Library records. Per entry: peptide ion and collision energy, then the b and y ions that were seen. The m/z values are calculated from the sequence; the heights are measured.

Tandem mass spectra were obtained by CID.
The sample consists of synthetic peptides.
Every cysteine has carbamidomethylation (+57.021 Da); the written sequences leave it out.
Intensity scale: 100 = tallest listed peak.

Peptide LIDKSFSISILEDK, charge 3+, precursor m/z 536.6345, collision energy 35
227.175 9 b2+
262.140 5 y2+
309.179 4 y5++
342.202 1 b3+
352.703 14 b6++
391.182 14 y3+
396.219 4 b7++
409.237 7 y7++
452.753 13 y8++
470.297 2 b4+
496.277 16 b9++
504.266 56 y4+
526.287 3 y9++
552.819 4 b10++
557.329 1 b5+
609.361 12 b11++
617.350 25 y5+
633.851 3 y11++
673.882 3 b12++
691.364 100 y12++
704.398 56 b6+
731.395 2 b13++
747.906 7 y13++
791.430 15 b7+
817.467 4 y7+
904.499 15 y8+
991.546 6 b9+
1104.630 2 b10+

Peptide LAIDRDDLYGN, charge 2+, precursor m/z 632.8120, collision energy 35
190.082 4 y2+
298.213 12 b3+
353.146 29 y3+
426.696 4 y7++
466.230 8 y4+
484.209 4 y8++
538.275 17 b9++
540.751 33 y9++
566.785 58 b10++
569.341 17 b5+
576.270 100 y10++
581.257 8 y5+
684.367 12 b6+
696.284 4 y6+
799.394 12 b7+
852.385 8 y7+
912.479 46 b8+
967.412 12 y8+
1075.542 54 b9+
1080.496 12 y9+
1132.563 21 b10+

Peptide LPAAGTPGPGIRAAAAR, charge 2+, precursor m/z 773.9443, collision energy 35
282.181 11 b3+
317.193 6 y3+
353.218 11 b4+
388.230 11 y4+
410.240 11 b5+
441.767 11 y9++
459.267 33 y5+
511.287 22 b6+
518.804 100 y11++
569.328 17 y12++
597.839 33 y13++
615.369 11 y6+
633.357 56 y14++
651.370 17 b15++
665.362 6 b8+
668.876 89 y15++
686.888 28 b16++
717.402 44 y16++
728.453 11 y7+
882.527 11 y9+
1036.601 56 y11+
1088.621 17 b12+
1159.658 11 b13+
1194.670 6 y13+
1230.695 11 b14+
1301.732 11 b15+
1372.770 78 b16+

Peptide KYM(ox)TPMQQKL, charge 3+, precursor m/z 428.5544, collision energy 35
132.102 11 y1+
258.661 17 y4++
260.197 17 y2+
270.628 4 b4++
292.166 8 b2+
319.154 62 b5++
324.181 8 y5++
372.707 57 y6++
384.675 60 b6++
388.255 53 y3+
423.231 4 y7++
439.201 38 b3+
448.704 9 b7++
496.749 4 y8++
512.733 15 b8++
516.314 100 y4+
540.249 26 b4+
576.781 70 b9++
578.280 13 y9++
637.301 13 b5+
647.354 15 y5+
744.407 6 y6+
768.342 9 b6+
1024.459 4 b8+

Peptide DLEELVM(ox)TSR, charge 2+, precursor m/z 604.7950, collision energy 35
175.119 10 y1+
229.118 21 b2+
262.151 23 y2+
358.161 29 b3+
361.697 12 y6++
363.199 38 y3+
426.218 8 y7++
487.203 48 b4+
490.740 40 y8++
510.234 100 y4+
547.282 40 y9++
609.302 10 y5+
699.356 65 b6+
722.387 50 y6+
846.391 29 b7+
851.429 52 y7+
947.439 33 b8+
980.472 46 y8+
1034.471 17 b9+

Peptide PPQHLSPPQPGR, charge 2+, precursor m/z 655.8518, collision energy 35
323.171 15 b3+
326.182 2 y6++
329.193 22 y3+
330.677 3 b6++
369.698 3 y7++
379.203 6 b7++
426.240 3 y8++
427.730 4 b8++
457.252 5 y4+
460.230 17 b4+
491.759 3 b9++
494.770 18 y9++
540.285 8 b10++
554.305 18 y5+
558.799 7 y10++
568.796 13 b11++
573.314 38 b5+
607.325 45 y11++
651.357 40 y6+
660.346 5 b6+
738.389 100 y7+
757.399 5 b7+
851.473 51 y8+
982.510 28 b9+
988.532 35 y9+
1116.591 9 y10+
1136.585 7 b11+
1213.644 4 y11+

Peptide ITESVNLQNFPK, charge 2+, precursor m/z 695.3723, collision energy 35
215.139 4 b2+
244.166 21 y2+
344.182 2 b3+
391.234 18 y3+
431.214 6 b4+
480.269 1 y8++
505.277 29 y4+
523.785 1 y9++
530.282 14 b5+
588.306 26 y10++
633.336 42 y5+
638.830 20 y11++
644.325 8 b6+
746.420 24 y6+
757.409 10 b7+
860.462 100 y7+
885.468 11 b8+
959.531 19 y8+
999.511 11 b9+
1046.563 34 y9+
1146.579 32 b10+
1175.605 27 y10+
1243.632 3 b11+
1276.653 3 y11+

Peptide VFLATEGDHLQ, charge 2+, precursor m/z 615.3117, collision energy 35
247.144 45 b2+
260.160 10 y2+
285.138 1 y5++
360.228 39 b3+
397.219 8 y3+
400.183 5 y7++
431.265 30 b4+
485.735 10 b9++
492.243 40 y9++
512.246 13 y4+
532.313 24 b5+
542.277 23 b10++
565.777 38 y10++
569.268 55 y5+
661.356 18 b6+
698.310 38 y6+
718.377 6 b7+
799.358 100 y7+
833.404 7 b8+
870.395 95 y8+
970.463 14 b9+
983.479 95 y9+
1083.547 45 b10+
1130.548 2 y10+